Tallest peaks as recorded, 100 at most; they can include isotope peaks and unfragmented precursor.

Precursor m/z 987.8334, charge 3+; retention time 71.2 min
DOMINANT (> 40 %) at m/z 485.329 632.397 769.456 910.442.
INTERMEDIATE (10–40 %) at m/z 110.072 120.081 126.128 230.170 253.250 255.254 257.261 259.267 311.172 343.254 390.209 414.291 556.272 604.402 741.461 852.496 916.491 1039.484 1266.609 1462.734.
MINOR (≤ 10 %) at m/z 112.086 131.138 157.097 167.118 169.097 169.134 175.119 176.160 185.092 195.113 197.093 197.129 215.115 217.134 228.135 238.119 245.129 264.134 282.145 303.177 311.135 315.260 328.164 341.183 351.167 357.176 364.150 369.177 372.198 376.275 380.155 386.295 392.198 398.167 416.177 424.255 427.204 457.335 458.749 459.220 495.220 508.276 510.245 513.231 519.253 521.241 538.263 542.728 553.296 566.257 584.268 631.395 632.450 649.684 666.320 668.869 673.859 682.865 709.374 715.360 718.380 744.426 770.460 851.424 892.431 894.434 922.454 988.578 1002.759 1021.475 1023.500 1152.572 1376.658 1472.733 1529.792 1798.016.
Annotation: [(175.119, "y1"), (303.177, "y3"), (390.209, "y4"), (519.253, "y5"), (666.320, "y6"), (910.442, "y8"), (1039.484, "y9"), (1152.572, "y10"), (1266.609, "y11"), (1462.734, "y13"), (1023.500, "y20++"), (343.254, "b1"), (414.291, "b2"), (485.329, "b3"), (632.397, "b4"), (769.456, "b5"), (916.491, "b6"), (458.749, "b6++"), (215.115, "y2-NH3"), (372.198, "y4-H2O"), (892.431, "y8-H2O"), (1021.475, "y9-H2O"), (852.496, "b6-CH4SO"), (315.260, "a1"), (386.295, "a2"), (457.335, "a3"), (604.402, "a4"), (741.461, "a5"), (157.097, "int(PS-CO)"), (167.118, "int(PP-CO)"), (169.097, "int(AP)"), (169.134, "int(PV-CO)"), (185.092, "int(PS)"), (195.113, "int(PP)"), (197.129, "int(PV)"), (217.134, "int(PF-CO)"), (228.135, "int(NL)"), (245.129, "int(PF)"), (264.134, "int(PPS-H2O)"), (282.145, "int(PPS)"), (311.172, "int(PVN)"), (357.176, "int(NLE)"), (364.150, "int(FES)"), (369.177, "int(PPSS)"), (392.198, "int(PFF)"), (416.177, "int(PSSGS)"), (424.255, "int(PVNL)"), (513.231, "int(PPSSGS)"), (521.241, "int(EPFF)"), (553.296, "int(PVNLE)"), (110.072, "imm H"), (112.086, "imm R-NH3"), (120.081, "imm F"), (230.170, "whole tag"), (126.128, "reporter"), (131.138, "reporter"), (770.460, "b5 isotope")]
Peptide: [+229.1629]-IAAFHM[+15.9949]PPSSGSAPVNLEPFFESAGR (99%)
Modifications: a TMT 6/10/11-plex tag on the N-terminus and oxidation on M6; Chemical formula: C131[13C]4H202N33[15N]O39S; Share of listed intensity explained: 79%; Protein match: p54 protein (p54, O49927)

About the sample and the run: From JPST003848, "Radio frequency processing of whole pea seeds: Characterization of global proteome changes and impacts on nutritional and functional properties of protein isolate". Biological source: Lathyrus oleraceus subsp. oleraceus. Sample details: material: seed protein isolate. Protein digestion was performed with trypsin. Which instrument? Q Exactive.